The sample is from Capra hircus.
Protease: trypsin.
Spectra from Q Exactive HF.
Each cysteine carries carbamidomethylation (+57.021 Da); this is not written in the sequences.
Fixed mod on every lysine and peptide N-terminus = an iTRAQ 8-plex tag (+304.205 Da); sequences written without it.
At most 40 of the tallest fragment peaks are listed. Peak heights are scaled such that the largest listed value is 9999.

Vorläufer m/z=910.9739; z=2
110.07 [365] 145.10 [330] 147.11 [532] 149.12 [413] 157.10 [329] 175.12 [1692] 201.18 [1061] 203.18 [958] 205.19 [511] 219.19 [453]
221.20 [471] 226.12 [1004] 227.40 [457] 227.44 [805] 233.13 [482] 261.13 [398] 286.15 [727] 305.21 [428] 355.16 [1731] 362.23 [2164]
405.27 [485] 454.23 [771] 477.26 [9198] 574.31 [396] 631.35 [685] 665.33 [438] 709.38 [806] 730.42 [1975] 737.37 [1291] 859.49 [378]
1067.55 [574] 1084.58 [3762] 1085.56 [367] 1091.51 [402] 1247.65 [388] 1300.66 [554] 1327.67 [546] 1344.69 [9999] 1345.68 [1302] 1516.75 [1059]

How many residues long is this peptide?
Number of residues: 14.

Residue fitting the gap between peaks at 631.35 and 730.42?
The distance between the peaks is 99.07, which fits the residue mass of valine (V), 99.07.

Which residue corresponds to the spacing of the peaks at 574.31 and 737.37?
The gap amounts to 163.06; the matching residue is tyrosine (Y) at residue mass 163.06.

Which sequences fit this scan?
GDPYPQEVGATVQR
Est. probability: 99%
Competing matches: n/a

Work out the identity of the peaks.
157.10,internal VG
175.12,y1
226.12,internal PQ
233.13,internal PY-28
261.13,internal PY
286.15,y2-17
355.16,internal PQE
362.23,b1
477.26,b2
574.31,b3
631.35,y6
709.38,a4
730.42,y7
737.37,b4
1067.55,y10-17
1084.58,y10
1091.51,b7
1247.65,y11
1300.66,b10-18
1327.67,y12-17
1344.69,y12

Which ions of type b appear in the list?
b1, b2, b3, b4 and b7.

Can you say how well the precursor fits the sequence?
That is an error of -2.1 ppm, since the calculated m/z is 910.9758.

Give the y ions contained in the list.
y1, y6, y7, y10, y11 and y12.

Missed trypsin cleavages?
None present.